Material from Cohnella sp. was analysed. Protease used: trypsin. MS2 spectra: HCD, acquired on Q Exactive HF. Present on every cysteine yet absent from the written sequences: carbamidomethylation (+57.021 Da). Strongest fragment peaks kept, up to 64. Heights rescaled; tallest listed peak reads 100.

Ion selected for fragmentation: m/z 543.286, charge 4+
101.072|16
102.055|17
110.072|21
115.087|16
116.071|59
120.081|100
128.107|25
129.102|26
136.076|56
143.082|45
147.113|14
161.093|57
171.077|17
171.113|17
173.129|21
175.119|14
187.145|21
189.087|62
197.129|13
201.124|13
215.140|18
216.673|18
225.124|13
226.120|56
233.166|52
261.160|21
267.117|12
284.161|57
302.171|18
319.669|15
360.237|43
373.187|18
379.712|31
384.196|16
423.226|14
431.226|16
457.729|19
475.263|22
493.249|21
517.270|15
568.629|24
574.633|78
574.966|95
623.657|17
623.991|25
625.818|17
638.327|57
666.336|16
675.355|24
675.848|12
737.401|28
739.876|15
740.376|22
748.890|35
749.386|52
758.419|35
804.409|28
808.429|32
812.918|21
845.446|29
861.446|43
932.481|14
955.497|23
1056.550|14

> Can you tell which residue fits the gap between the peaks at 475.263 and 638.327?
They sit 163.064 apart, and that matches tyrosine (Y) (residue mass 163.063).

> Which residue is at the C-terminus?
Lysine, K.

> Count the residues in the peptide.
19 residues in total.

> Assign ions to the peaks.
147.113 is y1 +K, 360.237 is y3 +GR, 475.263 is y4 +D, 638.327 is y5 +Y, 319.669 is y5^2+, 737.401 is y6 +V, 808.429 is y7 +A, 955.497 is y8 +F, 1056.550 is y9 +T, 625.818 is y11^2+ +GH, 675.355 is y12^2+ +V, 748.890 is y13^2+ +F, 812.918 is y14^2+ +Q, 861.446 is y15^2+ +P, 574.633 is y15^3+, 623.657 is y16^3+ +F, 189.087 is b2 +ST, 302.171 is b3 +I, 129.102 is y1-H2O, 739.876 is y13-H2O^2+, 740.376 is y13-NH3^2+, 804.409 is y14-NH3^2+, 171.077 is b2-H2O, 284.161 is b3-H2O, 431.226 is b4-H2O, 161.093 is a2, 171.113 is internal AV, 187.145 is internal TI-CO, 197.129 is internal TI-H2O, 215.140 is internal TI, 226.120 is internal PQ, 233.166 is internal IF-CO, 261.160 is internal IF, 373.187 is internal FPQ, 666.336 is internal PQFVGH, 101.072 is Q immonium, 110.072 is H immonium, 120.081 is F immonium, 136.076 is Y immonium, 574.966 is y15^3+ iso1, 623.991 is y16^3+ iso1, 749.386 is y13^2+ iso1

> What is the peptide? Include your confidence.
STIFPQFVGHTFAVYDGRK
Confidence in the match: 0.99

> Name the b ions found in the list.
b2 and b3.

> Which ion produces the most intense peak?
The peak at m/z 120.081 is assigned to F immonium, which represents the immonium ion of phenylalanine.

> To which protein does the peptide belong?
Small ribosomal subunit protein uS19 (rpsS, A0ABT6T9D4, Cohnella hashimotonis), residues 38 to 56.